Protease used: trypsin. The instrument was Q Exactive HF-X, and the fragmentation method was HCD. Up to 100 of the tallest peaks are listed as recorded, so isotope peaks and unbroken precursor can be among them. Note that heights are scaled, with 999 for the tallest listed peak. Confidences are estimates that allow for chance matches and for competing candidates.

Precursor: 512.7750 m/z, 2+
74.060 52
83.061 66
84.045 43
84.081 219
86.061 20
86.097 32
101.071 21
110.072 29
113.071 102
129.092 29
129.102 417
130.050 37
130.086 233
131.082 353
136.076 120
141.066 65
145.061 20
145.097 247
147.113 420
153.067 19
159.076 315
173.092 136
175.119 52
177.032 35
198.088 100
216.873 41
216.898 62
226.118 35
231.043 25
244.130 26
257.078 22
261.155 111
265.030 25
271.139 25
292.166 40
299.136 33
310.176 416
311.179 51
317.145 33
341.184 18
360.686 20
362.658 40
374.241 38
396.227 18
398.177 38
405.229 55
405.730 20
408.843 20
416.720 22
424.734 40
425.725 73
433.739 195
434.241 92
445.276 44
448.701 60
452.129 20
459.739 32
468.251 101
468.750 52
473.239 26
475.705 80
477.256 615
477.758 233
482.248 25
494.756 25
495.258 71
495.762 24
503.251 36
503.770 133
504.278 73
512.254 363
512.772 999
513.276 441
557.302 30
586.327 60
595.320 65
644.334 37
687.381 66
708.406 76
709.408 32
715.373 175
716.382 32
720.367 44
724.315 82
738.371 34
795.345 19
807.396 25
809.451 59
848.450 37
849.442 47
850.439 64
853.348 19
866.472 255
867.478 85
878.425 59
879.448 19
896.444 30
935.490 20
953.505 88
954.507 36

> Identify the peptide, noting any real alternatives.
ASGTLREYK
Match confidence: 99%

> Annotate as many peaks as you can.
ion	m/z
Imm-T	74.060
Imm-E-18	84.045
Imm-K-17	84.081
Imm-L/I	86.097
y(1)-18	129.102
y(1)-17	130.086
a(2)	131.082
Imm-Y	136.076
b(2)-18	141.066
internal SG	145.061
y(1)	147.113
b(2)	159.076
b(3)-18	198.088
y(2)-18	292.166
b(4)-18	299.136
y(2)	310.176
y(2) M+1	311.179
b(4)	317.145
y(6)-18(2+)	396.227
y(6)(2+)	405.229
y(6)(2+) M+1	405.730
y(7)-18(2+)	424.734
y(7)(2+)	433.739
y(7)(2+) M+1	434.241
y(8)-18(2+)	468.251
y(8)-18(2+) M+1	468.750
y(8)(2+)	477.256
y(8)(2+) M+1	477.758
parent-18(2+)	503.770
parent(2+)	512.772
parent(2+) M+1	513.276
b(6)	586.327
y(4)	595.320
a(7)	687.381
y(5)	708.406
y(5) M+1	709.408
b(7)	715.373
b(7) M+1	716.382
y(6)	809.451
y(7)-17	849.442
y(7)	866.472
y(7) M+1	867.478
y(8)-18	935.490
y(8)	953.505
y(8) M+1	954.507

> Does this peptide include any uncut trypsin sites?
n = 1; after R6.

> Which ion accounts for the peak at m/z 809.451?
m/z 809.451 is assigned as y(6), that is, the last 6 residues (TLREYK), charge 1+.